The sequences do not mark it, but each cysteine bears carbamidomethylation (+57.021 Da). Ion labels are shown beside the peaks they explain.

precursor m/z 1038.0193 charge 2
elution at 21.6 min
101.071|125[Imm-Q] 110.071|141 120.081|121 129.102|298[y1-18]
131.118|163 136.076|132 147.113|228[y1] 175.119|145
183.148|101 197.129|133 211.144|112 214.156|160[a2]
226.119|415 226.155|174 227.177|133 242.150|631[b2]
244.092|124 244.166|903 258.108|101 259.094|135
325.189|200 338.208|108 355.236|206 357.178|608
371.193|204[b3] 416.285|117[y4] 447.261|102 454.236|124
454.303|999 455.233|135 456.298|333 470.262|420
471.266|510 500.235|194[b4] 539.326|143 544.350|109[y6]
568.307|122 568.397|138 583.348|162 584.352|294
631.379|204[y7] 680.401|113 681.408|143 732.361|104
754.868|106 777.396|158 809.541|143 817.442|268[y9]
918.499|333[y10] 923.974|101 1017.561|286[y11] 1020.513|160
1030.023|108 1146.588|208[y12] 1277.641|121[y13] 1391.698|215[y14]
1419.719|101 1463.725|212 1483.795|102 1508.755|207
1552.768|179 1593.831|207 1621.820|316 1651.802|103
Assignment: LQEEIANMEVTGESGAGLVK
Probability correct: 99%
Calculated monoisotopic mass: 2074.0252 Da; Error: -0.6 ppm; Intensity explained: 27%; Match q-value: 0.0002; Source protein: Nucleoid-associated protein VC_1055 (VC_1055, Q9KT50); Taxon: Vibrio cholerae

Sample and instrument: Source species: Vibrio cholerae O1 biovar El Tor str. N16961. The peptides come from proteins digested with trypsin. For these measurements the instrument was Orbitrap Fusion Lumos.